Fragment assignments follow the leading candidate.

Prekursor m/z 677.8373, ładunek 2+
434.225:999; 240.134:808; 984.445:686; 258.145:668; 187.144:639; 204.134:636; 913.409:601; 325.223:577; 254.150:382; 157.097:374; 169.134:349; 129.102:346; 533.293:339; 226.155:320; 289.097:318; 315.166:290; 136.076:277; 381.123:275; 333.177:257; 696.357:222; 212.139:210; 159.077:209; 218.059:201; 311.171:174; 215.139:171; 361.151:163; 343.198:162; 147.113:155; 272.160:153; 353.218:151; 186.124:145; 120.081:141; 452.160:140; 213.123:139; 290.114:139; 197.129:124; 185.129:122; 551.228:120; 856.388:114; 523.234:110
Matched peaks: {"434.23": "y4", "240.13": "b3-H2O", "984.45": "y9", "258.15": "b3", "187.14": "internal-TI-CO", "204.13": "y2", "913.41": "y8", "254.15": "internal-GTI-H2O", "157.10": "b2", "129.10": "a2", "533.29": "y5", "289.10": "internal-AGC[Carbamidomethyl]", "315.17": "y3-H2O", "136.08": "immonium Y", "381.12": "internal-GC[Carbamidomethyl]Y", "333.18": "y3", "696.36": "y6", "159.08": "internal-GT", "218.06": "internal-GC[Carbamidomethyl]", "215.14": "internal-TI", "343.20": "internal-GTIA", "147.11": "y1", "272.16": "internal-GTI", "353.22": "b4-H2O", "186.12": "y2-H2O", "452.16": "internal-AGC[Carbamidomethyl]Y", "197.13": "internal-TI-H2O", "185.13": "internal-IA", "856.39": "y7"}
Best candidate: VGTIAGC[Carbamidomethyl]YVTEGK (confident)
Mass error: +0.1 ppm
Backbone bonds with an ion: 11 of 12
From protein: Translation initiation factor IF-2 (infB, P65133)
Taxon: Staphylococcus aureus
Measured neutral mass: 1353.660 Da

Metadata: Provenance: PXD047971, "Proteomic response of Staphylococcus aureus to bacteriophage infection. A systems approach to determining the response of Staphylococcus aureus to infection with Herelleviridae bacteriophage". The sample is from Staphylococcus aureus. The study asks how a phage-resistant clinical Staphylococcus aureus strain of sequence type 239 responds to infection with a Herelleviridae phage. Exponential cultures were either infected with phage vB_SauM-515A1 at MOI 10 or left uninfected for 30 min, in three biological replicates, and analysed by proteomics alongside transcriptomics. Enzyme used for proteolysis: trypsin. The experiment used Q Exactive HF as its mass spectrometer.